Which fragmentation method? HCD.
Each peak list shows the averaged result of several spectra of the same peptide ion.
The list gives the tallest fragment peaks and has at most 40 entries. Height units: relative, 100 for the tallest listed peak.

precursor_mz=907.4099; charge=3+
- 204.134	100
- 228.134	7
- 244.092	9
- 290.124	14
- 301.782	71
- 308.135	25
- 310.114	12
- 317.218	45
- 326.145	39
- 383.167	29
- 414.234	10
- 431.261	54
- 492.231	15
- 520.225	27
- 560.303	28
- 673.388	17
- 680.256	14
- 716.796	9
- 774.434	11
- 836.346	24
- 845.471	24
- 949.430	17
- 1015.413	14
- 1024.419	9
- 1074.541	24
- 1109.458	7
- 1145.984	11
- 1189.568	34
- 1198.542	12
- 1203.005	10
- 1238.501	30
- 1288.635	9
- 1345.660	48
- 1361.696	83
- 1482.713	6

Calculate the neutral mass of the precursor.
It comes to 2719.208 Da, via (m/z − 1.00728) × 3.

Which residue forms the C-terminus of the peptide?
Lysine, i.e. K.

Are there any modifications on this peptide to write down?
Yes. Modification entry: carbamidomethylation on C6 and carbamidomethylation on C10.

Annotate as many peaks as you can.
y_2	204.134
y_3	317.218
y_4	431.261
y_5	560.303
y_6	673.388
y_7	774.434
y_8	845.471
y_10	1074.541
y_11	1189.568
y_12	1288.635
y_13	1345.660
y_14	1482.713
b_3	326.145
b_4	383.167
b_5	520.225
b_6	680.256
b_8	836.346
b_9	949.430
b_10	1109.458
b_11	1238.501
b_13(2+)	716.796
b_19(2+)	1024.419
y_4-NH3	414.234
b_3-H2O	308.135
b_19-H2O(2+)	1015.413
a_5	492.231
internal-NL	228.134
internal-EN	244.092

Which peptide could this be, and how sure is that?
TSHGHC[+57.0215]GVLC[+57.0215]EHGVDNDATLENLGK
Confidence: 99%

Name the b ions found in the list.
b3, b4, b5, b6, b8, b9, b10, b11, b13 and b19.

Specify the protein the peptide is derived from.
Delta-aminolevulinic acid dehydratase (hemB, P0ACB2), residues 125 to 149.